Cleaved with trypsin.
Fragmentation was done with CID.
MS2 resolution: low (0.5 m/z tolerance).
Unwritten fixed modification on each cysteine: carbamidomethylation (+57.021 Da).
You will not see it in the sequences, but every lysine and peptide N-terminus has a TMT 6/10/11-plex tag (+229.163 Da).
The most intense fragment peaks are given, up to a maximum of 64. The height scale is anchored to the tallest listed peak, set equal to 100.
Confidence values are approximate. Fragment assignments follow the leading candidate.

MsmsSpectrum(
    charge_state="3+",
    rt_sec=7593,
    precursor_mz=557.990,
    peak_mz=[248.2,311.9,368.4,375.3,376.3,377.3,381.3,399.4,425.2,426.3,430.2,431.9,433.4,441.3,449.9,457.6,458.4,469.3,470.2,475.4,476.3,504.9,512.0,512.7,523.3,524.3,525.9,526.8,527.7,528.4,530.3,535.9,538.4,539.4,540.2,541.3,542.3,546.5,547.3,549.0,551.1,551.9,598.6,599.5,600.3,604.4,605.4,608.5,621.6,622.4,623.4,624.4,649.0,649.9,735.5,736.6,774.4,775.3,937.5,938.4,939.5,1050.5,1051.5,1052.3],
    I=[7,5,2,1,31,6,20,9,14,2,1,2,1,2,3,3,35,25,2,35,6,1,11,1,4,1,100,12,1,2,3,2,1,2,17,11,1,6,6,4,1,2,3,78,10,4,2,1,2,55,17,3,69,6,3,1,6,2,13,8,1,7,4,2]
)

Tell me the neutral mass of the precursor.
Taking the proton mass 1.00728 off the m/z and then multiplying by 3 gives 1670.948 Da.

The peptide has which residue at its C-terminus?
Lysine, i.e. K.

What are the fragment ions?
{"y1 +K": 376.3, "y2 +V": 475.4, "y3 +F": 622.4, "y3 2+": 311.9, "y4 +I": 735.5, "y4 2+": 368.4, "y5 2+ +Y": 449.9, "b5": 774.4, "b6 +Y": 937.5, "b6 2+": 469.3, "b7 +I": 1050.5, "b7 2+": 525.9, "b8 2+ +F": 599.5, "b9 2+ +V": 649.0, "y3-H2O": 604.4, "y1 isotope": 377.3, "y2 isotope": 476.3, "y3 isotope": 623.4, "y4 isotope": 736.6, "b5 isotope": 775.3, "b6 isotope": 938.4, "b7 isotope": 1051.5}

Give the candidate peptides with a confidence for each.
MEVGQYIFVK
Conf.: secure
Runners-up: none

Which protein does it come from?
NADPH oxidase 2 (CYBB, P04839), residues 319 to 328.

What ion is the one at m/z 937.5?
The peak at m/z 937.5 comes from b6, that is, the first 6 residues (MEVGQY), charge 1+.

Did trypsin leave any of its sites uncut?
It has none.